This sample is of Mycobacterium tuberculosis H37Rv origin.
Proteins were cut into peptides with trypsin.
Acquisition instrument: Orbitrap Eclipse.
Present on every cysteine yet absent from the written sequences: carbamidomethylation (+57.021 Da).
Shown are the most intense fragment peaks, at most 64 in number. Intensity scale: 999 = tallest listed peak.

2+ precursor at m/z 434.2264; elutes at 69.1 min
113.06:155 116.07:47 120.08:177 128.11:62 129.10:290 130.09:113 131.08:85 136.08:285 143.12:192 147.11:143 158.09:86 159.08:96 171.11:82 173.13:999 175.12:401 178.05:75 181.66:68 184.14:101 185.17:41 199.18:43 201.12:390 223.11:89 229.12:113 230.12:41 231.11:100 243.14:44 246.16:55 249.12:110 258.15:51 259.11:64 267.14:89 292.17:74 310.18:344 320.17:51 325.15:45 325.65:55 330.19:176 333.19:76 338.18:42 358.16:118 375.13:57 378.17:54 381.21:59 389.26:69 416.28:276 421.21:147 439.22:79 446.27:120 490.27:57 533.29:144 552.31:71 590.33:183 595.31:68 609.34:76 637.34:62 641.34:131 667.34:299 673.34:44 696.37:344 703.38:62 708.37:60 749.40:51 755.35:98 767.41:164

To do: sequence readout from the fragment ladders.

Precursor m/z = 434.2264, charge = 2+, neutral mass = 866.438 Da.

In the y series, reading runs from the C-terminus and begins at water plus a proton (19.018):
y1 147.11: +128.09 = K
y2 310.18: +163.07 = Y
y3 439.22: +129.04 = E
y4 552.31: +113.09 = L/I
y5 667.34: +115.03 = D
What remains between the final y ion and the whole peptide (MH+)? 200.11 = a gap consistent with L/I + S, or T + V

Together the steps give [200.11 Da]DLEYK, with each open stretch written as its mass. L is written for L/I.

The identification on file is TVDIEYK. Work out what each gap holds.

200.11: TV, 200.116 by calculation
The whole peptide comes to 866.439 Da, against 866.438 measured.

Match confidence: confident
Annotated peaks: 147.11 is y1, 310.18 is y2, 439.22 is y3, 552.31 is y4, 667.34 is y5, 201.12 is b2, 129.10 is y1-H2O, 130.09 is y1-NH3, 421.21 is y3-H2O, 173.13 is a2, 358.16 is internal DIE, 136.08 is Imm-Y
Likely co-fragmented peptide: VASYSLAR (2+), giving 171.11 is b2, 175.12 is y1, 246.16 is y2, 258.15 is b3, 446.27 is y4, 609.34 is y5, 696.37 is y6, 767.41 is y7